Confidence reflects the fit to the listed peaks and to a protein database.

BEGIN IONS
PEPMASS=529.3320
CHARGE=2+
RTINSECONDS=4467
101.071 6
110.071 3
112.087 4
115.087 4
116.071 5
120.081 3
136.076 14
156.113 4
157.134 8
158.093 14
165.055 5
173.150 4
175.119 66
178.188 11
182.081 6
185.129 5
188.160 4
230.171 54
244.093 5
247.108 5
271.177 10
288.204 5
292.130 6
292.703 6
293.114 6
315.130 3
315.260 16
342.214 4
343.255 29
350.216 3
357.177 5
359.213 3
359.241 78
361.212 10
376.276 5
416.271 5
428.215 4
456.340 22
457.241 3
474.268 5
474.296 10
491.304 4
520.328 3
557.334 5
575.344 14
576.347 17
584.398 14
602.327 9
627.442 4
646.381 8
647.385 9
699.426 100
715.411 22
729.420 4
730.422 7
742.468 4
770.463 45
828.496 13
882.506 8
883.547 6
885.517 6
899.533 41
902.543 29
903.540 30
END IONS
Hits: {"(+229.16)-LLQDAIR": "probable, 95%", "(+229.16)-LLQDALR": "unlikely, 5%"}
Mass alone cannot separate the I and L versions.
Modifications: a TMT 6/10/11-plex tag on the N-terminus
Elemental formula: C44[13C]4H85N12[15N]O13
Theoretical neutral mass: 1056.6494 Da
Precursor error: +0.0 ppm
Explained intensity: 63%
Bond coverage: 6 of 6
Order not shown by the fragments: none
Fragment annotation (top candidate): 101.07 = immonium Q | 112.09 = immonium R-NH3 | 157.13 = int AI-CO | 158.09 = y1-NH3+ | 175.12 = y1+ | 185.13 = int AI | 230.17 = cleaved tag | 244.09 = int QD | 271.18 = y2-NH3+ | 288.20 = y2+ | 315.13 = int QDA | 315.26 = a1+ | 342.21 = y3-NH3+ | 343.26 = b1+ | 357.18 = int LQD | 359.24 = y3+ | 428.22 = int LQDA | 456.34 = b2+ | 457.24 = y4-NH3+ | 474.27 = y4+ | 520.33 = precursor-H2O++ | 584.40 = b3+ | 602.33 = y5+ | 699.43 = b4+ | 715.41 = y6+ | 742.47 = a5+ | 770.46 = b5+ | 883.55 = b6+

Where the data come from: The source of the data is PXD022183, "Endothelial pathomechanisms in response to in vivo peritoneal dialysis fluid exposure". Species sampled: Homo sapiens. Enzyme: trypsin. Spectra from Q Exactive, fragmentation method HCD.